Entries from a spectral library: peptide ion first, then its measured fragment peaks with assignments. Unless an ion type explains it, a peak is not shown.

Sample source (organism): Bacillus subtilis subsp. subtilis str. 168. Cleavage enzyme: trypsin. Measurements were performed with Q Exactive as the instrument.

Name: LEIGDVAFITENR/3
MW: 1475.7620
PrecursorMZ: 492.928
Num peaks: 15
102.0554 4 imm E
120.0811 100 imm F
175.1193 9 y1
191.1171 3 int AF-CO
215.1386 12 a2
219.1119 3 int AF
243.1344 14 b2
272.1306 7 y2-NH3
286.1393 11 int IGD
289.1617 20 y2
415.1820 5 int EIGD
418.2051 7 y3
519.2515 56 y4
632.3396 31 y5
779.4036 16 y6
Est. probability: 0.99